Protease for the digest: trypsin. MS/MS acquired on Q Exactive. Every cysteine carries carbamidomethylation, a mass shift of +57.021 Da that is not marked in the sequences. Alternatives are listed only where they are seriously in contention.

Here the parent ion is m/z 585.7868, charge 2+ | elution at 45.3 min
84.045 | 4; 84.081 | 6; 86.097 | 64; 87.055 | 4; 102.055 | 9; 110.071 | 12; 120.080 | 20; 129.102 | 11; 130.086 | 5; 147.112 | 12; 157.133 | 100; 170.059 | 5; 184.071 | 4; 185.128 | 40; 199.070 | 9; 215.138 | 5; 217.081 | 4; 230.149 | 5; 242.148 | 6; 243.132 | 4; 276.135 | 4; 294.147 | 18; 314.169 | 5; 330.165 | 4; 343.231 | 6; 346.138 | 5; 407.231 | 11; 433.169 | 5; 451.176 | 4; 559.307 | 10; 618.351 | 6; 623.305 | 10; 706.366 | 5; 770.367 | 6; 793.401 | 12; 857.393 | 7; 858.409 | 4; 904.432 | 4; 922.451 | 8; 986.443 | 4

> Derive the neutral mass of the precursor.
Result 1169.559 Da; calc: (m/z − 1.00728) × 2.

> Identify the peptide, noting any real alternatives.
ALESFSEIM(ox)K [near certain, 99%]

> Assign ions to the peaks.
y1 +K	147.112
y2 +M(ox)	294.147
y3 +I	407.231
y5 +SE	623.305
y6 +F	770.367
y8 +ES	986.443
b2 +AL	185.128
b3 +E	314.169
y1-H2O	129.102
y1-NH3	130.086
y2-CH4SO	230.149
y2-H2O	276.135
y3-CH4SO	343.231
y5-CH4SO	559.307
y7-CH4SO	793.401
y8-CH4SO	922.451
a2	157.133
internal-ES-H2O	199.070
internal-LE-CO	215.138
internal-ES	217.081
internal-LE	243.132
internal-LES	330.165
immonium E-H2O	84.045
immonium K-NH3	84.081
immonium L/I	86.097
immonium E	102.055
immonium F	120.080

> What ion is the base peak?
At m/z 157.133 the ion is a2, which denotes the first 2 residues (AL), charge 1+, minus CO.

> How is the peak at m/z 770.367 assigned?
The identity of the m/z 770.367 peak is y6: the last 6 residues (FSEIMK), charge 1+.

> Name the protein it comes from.
Uncharacterized protein (NITMOv2_2220, A0A0K2GCF0), residues 9 to 18.

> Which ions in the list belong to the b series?
b2 and b3.